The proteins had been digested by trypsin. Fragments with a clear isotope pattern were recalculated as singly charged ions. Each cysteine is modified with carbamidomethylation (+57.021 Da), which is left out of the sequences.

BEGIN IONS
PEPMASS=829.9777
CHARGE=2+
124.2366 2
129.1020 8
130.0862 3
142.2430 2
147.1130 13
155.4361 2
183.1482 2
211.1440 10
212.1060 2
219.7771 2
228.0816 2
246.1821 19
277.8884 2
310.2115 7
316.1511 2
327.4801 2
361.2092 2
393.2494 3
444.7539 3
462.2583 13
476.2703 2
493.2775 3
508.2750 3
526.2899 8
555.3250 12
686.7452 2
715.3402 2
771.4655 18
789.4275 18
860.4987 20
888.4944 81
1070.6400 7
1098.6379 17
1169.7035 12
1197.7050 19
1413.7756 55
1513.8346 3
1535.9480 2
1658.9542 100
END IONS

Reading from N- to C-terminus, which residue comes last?
Lysine, written K.

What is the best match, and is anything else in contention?
RLAVDYAVPLVTDVK (0.99)

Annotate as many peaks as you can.
y1 +K: 147.1130
y2 +V: 246.1821
y3 +D: 361.2092
y4 +T: 462.2583
y7 +PLV: 771.4655
b5: 555.3250
b7 +YA: 789.4275
b8 +V: 888.4944
b8^2+: 444.7539
b9^2+ +P: 493.2775
b10 +L: 1098.6379
b11 +V: 1197.7050
b13 +TD: 1413.7756
y1-H2O: 129.1020
y1-NH3: 130.0862
a8: 860.4987
a10: 1070.6400
a11: 1169.7035
precursor: 1658.9542
int. PL-CO: 183.1482
int. PL: 211.1440
int. VPL: 310.2115
int. VTD: 316.1511
int. PLVTD: 526.2899

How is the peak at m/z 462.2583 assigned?
Ion y4 is the peak at m/z 462.2583: the last 4 residues (TDVK), charge 1+.

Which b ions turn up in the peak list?
b5, b7, b8, b9, b10, b11 and b13.